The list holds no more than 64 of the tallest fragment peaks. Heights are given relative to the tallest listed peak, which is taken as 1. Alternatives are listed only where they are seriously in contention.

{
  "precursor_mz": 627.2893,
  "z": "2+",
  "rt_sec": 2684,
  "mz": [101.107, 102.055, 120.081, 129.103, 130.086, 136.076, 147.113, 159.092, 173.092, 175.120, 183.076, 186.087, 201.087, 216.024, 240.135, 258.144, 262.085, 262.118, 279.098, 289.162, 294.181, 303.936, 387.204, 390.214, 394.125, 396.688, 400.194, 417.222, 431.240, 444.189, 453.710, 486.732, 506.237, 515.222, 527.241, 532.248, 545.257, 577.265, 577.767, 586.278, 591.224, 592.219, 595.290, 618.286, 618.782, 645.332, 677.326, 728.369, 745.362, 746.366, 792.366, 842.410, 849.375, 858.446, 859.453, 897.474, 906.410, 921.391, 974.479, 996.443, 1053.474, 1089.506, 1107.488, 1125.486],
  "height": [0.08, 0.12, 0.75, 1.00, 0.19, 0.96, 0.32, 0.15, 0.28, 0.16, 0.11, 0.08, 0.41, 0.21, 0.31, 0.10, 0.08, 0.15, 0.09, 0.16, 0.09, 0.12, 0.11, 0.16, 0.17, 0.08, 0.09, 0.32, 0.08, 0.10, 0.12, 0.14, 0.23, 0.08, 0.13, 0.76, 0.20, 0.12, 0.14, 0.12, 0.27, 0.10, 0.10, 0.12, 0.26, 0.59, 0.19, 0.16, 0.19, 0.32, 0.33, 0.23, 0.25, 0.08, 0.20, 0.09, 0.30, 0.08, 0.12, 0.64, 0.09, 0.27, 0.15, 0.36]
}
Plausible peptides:
- KEFGDTGEGWK (prob. 0.90)
Chemical formula: C56H80N14O19
Calculated mass: 1252.5724 Da
Mass error: -6.7 ppm
Bonds covered: 7 of 10
Protein: Nucleobindin-1 (Nucb1, Q02819)
Protein positions: 323-333
Organism: Mus musculus
Residues whose order the peaks leave open: G4-D5, T6-E8
Ions assigned: 147.113 = y1 | 390.214 = y3 | 677.326 = y6 | 849.375 = y8 | 996.443 = y9 | 1125.486 = y10 | 258.144 = b2 | 577.265 = b5 | 921.391 = b9 | 129.103 = y1-H2O | 130.086 = y1-NH3 | 240.135 = b2-H2O | 387.204 = b3-H2O | 101.107 = a1 | 618.286 = p-H2O++ | 618.782 = p-NH3++ | 102.055 = Imm-E | 120.081 = Imm-F | 159.092 = Imm-W
Further peaks fit a co-eluting peptide: EAFNM(ox)IDQNR, 2+, precursor 627.28. Ions: 175.120 = y1 | 201.087 = b2 | 289.162 = y2 | 417.222 = y3 | 532.248 = y4 | 645.332 = y5 | 792.366 = y6 | 906.410 = y7 | 1053.474 = y8

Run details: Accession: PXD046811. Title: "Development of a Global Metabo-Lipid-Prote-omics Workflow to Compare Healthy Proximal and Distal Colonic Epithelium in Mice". Source species: Mus musculus. Experimental condition: genotype: wild type; health: healthy. The digest was prepared with trypsin. Setup: Q Exactive HF-X, HCD.